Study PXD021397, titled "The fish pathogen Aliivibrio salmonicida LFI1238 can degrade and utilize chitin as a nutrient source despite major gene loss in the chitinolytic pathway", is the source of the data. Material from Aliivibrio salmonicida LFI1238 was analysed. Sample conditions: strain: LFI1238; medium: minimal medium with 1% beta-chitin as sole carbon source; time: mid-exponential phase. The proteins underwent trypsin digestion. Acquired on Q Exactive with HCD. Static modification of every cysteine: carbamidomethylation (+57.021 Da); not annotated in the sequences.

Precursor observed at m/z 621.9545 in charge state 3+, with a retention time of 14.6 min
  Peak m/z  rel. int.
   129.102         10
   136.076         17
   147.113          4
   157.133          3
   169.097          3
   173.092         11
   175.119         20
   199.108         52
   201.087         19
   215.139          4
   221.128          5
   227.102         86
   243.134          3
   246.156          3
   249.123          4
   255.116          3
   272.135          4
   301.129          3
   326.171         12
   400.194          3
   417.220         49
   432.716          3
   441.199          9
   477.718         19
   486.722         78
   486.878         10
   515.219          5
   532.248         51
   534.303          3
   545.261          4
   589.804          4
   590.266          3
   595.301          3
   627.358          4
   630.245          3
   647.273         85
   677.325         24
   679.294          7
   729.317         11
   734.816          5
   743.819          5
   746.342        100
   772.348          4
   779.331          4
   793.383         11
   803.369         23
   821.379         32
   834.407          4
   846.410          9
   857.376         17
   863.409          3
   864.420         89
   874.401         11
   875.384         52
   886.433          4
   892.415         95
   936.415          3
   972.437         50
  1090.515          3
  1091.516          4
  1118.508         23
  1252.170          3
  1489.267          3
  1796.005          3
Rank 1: LYREDGSAPEVDDQNR
Confidence: firm
Lower-ranked matches: none in contention
Modified residues: none | Theoretical neutral mass: 1862.8395 Da | Error: +1.2 ppm | Bond coverage: 9 of 15 | Protein match: Enoyl-[acyl-carrier-protein] reductase [NADH] (fabV, B6EHQ2) | Protein positions: 316-331 | Residues whose order the peaks leave open: L1-D5, G6-S7, Q14-N15
Identified fragments:
* 746.34 = y_6
* 892.42 = b_8
* 864.42 = a_8
* 227.10 = internal-PE
* 647.27 = y_5
* 486.72 = y_8(2+)
* 199.11 = internal-PE-CO
* 875.38 = y_7
* 532.25 = y_4
* 972.44 = y_8
* 417.22 = y_3
* 821.38 = b_7
* 677.33 = b_5
* 1118.51 = b_10
* 803.37 = b_7-H2O
* 175.12 = y_1
* 477.72 = y_8-H2O(2+)
* 136.08 = immonium Y
* 857.38 = y_7-H2O
* 326.17 = internal-PEV
* 793.38 = a_7
* 729.32 = y_6-NH3
* 874.40 = b_8-H2O
* 441.20 = internal-PEVD
* 515.22 = y_4-NH3
* 272.14 = y_2-NH3
* 1091.52 = a_10 M+1
* 1090.52 = a_10
* 630.25 = y_5-NH3
* 400.19 = y_3-NH3
* 169.10 = internal-AP